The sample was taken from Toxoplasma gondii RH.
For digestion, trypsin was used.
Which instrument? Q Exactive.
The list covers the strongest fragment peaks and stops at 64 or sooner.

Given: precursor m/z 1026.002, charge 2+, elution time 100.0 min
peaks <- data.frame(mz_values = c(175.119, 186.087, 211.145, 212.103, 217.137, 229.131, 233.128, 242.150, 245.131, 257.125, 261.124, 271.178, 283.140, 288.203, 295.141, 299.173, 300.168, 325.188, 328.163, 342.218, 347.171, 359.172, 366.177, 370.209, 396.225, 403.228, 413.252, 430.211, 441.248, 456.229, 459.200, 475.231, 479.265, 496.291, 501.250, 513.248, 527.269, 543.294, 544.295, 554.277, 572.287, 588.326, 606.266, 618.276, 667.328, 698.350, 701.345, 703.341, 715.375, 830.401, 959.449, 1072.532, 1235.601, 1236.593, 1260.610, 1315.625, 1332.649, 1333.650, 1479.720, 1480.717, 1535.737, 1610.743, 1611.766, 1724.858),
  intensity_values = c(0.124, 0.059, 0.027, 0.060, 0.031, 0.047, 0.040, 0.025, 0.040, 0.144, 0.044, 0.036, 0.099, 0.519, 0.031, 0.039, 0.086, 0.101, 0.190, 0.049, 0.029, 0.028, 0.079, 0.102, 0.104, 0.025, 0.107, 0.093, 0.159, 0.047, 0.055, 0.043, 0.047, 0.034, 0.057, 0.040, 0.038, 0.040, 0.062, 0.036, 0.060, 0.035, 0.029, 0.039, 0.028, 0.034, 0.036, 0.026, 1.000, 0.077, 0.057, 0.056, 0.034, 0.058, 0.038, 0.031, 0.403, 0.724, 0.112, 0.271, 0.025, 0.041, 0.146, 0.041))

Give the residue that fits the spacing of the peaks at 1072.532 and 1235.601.
That is a gap of 163.069, so it matches tyrosine (Y) (residue mass 163.063).

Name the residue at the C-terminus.
Arginine, written R.

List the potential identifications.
{"AAGGALMFPYLEDPNTDIR": "very strong"}

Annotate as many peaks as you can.
175.119  y1
288.203  y2
403.228  y3
715.375  y6
830.401  y7
959.449  y8
1072.532  y9
1235.601  y10
1332.649  y11
1479.720  y12
1610.743  y13
257.125  b4
328.163  b5
441.248  b6
572.287  b7
271.178  y2-NH3
698.350  y6-NH3
1315.625  y11-NH3
554.277  b7-H2O
701.345  b8-H2O
229.131  a4
300.168  a5
413.252  a6
544.295  a7
186.087  internal AGG
212.103  internal PN
217.137  internal LM-CO
233.128  internal PY-CO
242.150  internal GAL
245.131  internal LM
261.124  internal PY
299.173  internal GGAL
618.276  internal PYLED

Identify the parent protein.
Glutathione s-transferase, n-terminal domain containing protein (BN1205_107480, B9PZA9), residues 138 to 156.